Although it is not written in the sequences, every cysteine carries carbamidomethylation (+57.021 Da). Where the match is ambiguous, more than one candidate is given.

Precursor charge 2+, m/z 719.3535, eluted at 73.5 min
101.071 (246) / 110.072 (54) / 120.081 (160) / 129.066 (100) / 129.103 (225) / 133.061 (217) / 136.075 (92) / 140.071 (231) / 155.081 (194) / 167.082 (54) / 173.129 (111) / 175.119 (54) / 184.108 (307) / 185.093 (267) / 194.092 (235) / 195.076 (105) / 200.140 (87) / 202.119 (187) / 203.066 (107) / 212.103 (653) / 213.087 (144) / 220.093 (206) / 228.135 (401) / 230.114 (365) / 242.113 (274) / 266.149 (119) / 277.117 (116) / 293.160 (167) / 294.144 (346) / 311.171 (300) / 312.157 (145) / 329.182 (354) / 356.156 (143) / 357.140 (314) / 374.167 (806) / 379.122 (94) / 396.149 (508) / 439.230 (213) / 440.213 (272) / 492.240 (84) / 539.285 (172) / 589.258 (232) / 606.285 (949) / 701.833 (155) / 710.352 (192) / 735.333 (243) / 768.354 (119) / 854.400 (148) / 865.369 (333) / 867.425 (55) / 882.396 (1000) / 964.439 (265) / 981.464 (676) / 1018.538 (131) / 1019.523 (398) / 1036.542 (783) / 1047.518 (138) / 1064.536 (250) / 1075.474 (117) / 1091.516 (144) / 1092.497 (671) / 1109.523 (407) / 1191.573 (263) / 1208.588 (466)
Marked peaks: 133.06 [y1+ +N], 220.09 [y2+ +S], 277.12 [y3+ +G], 374.17 [y4+ +P], 735.33 [y7+ +E(na)PL], 882.40 [y8+ +F], 981.46 [y9+ +V], 1109.52 [y10+ +Q], 1208.59 [y11+ +V], 230.11 [b2+ +QT], 329.18 [b3+ +V], 854.40 [b7+], 1064.54 [b9+ +PL], 203.07 [y2-NH3+], 356.16 [y4-H2O+], 357.14 [y4-NH3+], 865.37 [y8-NH3+], 964.44 [y9-NH3+], 1091.52 [y10-H2O+], 1092.50 [y10-NH3+], 1191.57 [y11-NH3+], 212.10 [b2-H2O+], 213.09 [b2-NH3+], 311.17 [b3-H2O+], 312.16 [b3-NH3+], 439.23 [b4-H2O+], 440.21 [b4-NH3+], 539.29 [b5-NH3+], 1047.52 [b9-NH3+], 101.07 [a1+], 202.12 [a2+], 1036.54 [a9+], 710.35 [parent-H2O++], 155.08 [int PG], 200.14 [int VQ-CO], 228.14 [int VQ], 242.11 [int PGS], 120.08 [imm. F]
Possible identities:
  QTVQVFEPLPGSN with a sodium ion in place of a proton (+21.982 Da); the site is not settled, 0.90
Organism: Dreissena polymorpha; Precursor neutral mass: 1436.692 Da

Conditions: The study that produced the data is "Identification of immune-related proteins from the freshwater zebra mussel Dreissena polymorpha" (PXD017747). Sample from Dreissena polymorpha. Proteins were digested with trypsin. Run on Q Exactive HF.